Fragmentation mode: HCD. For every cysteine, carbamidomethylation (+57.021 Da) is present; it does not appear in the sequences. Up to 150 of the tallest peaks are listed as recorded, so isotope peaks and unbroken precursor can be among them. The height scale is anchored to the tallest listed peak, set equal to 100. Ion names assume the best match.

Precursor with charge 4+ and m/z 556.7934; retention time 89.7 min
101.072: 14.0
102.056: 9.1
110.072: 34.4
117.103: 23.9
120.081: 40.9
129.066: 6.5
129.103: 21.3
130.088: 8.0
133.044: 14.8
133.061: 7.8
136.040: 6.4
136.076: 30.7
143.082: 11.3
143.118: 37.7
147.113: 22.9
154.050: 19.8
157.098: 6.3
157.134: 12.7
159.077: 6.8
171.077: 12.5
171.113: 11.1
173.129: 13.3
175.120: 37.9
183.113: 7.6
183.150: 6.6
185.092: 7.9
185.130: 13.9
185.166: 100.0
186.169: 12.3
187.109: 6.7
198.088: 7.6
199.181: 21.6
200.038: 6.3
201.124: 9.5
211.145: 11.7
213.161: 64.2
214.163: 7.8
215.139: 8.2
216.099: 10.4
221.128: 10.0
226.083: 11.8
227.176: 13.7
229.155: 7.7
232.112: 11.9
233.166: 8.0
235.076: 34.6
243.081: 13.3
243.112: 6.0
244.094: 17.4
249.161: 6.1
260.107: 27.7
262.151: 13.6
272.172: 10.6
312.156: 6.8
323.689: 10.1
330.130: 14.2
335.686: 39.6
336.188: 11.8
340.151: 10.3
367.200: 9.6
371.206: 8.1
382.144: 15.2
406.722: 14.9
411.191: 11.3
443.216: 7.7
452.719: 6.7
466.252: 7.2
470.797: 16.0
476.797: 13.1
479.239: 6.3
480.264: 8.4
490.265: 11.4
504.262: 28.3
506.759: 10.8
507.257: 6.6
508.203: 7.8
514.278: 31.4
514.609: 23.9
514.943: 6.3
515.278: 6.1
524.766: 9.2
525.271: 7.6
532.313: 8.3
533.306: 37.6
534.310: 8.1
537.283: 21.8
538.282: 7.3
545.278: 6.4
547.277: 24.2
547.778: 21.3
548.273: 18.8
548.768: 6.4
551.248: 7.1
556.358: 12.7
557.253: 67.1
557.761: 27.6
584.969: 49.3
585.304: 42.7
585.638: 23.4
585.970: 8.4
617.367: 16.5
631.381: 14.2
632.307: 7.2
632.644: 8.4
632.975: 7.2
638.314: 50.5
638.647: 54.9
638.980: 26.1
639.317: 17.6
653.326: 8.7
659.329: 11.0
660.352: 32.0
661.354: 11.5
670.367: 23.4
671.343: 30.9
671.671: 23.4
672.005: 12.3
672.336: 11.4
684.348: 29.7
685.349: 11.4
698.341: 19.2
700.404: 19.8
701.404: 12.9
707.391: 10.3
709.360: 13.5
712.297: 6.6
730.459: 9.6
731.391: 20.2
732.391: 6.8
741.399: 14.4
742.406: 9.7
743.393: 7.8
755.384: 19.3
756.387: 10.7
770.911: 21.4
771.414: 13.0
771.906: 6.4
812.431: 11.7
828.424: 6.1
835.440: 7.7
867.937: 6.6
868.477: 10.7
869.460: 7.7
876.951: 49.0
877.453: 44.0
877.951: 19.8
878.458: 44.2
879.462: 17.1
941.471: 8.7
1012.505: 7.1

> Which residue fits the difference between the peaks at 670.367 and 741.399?
The distance between the peaks is 71.032, which fits the residue mass of alanine (A), 71.037.

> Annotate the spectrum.
| m/z | ion |
|---|---|
| 175.120 | y1 +R |
| 533.306 | y5 |
| 670.367 | y6 +H |
| 335.686 | y6^2 |
| 741.399 | y7 +A |
| 371.206 | y7^2 |
| 812.431 | y8 +A |
| 406.722 | y8^2 |
| 941.471 | y9 +E |
| 506.759 | y10^2 +A |
| 770.911 | y15^2 |
| 514.278 | y15^3 |
| 828.424 | y16^2 +D |
| 876.951 | y17^2 +P |
| 584.969 | y17^3 |
| 638.314 | y18^3 +C |
| 671.343 | y19^3 +V |
| 213.161 | b2 +VL |
| 684.348 | b6 |
| 869.460 | b8 +GK |
| 867.937 | y17-H2O^2 |
| 698.341 | b13-NH3^2 |
| 185.166 | a2 |
| 330.130 | internal-EAE |
| 443.216 | internal-IEAE |
| 102.056 | immonium E |
| 110.072 | immonium H |
| 133.044 | immonium C(cam) |
| 186.169 | a2 13C |
| 214.163 | b2 13C |
| 336.188 | y6^2 13C |
| 507.257 | y10^2 13C |
| 514.609 | y15^3 13C |
| 514.943 | y15^3 13C2 |
| 515.278 | y15^3 13C3 |
| 534.310 | y5 13C |
| 585.304 | y17^3 13C |
| 585.638 | y17^3 13C2 |
| 585.970 | y17^3 13C3 |
| 638.647 | y18^3 13C |
| 638.980 | y18^3 13C2 |
| 639.317 | y18^3 13C3 |
| 685.349 | b6 13C |
| 742.406 | y7 13C |
| 771.414 | y15^2 13C |
| 877.453 | y17^2 13C |
| 877.951 | y17^2 13C2 |

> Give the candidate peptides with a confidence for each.
VLVCPDGKTIEAEAAHGTVTR
How sure: 99%
Other candidates: none found

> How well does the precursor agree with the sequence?
Theoretical m/z 556.7902; mass error +5.7 ppm.

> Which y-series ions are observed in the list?
y1, y5, y6, y7, y8, y9, y10, y15, y16, y17, y18 and y19.

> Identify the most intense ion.
The annotation at m/z 185.166 is a2, which stands for the first 2 residues (VL), charge 1+, minus CO.

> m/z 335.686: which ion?
m/z 335.686 corresponds to y6^2, i.e. the last 6 residues (HGTVTR), charge 2+.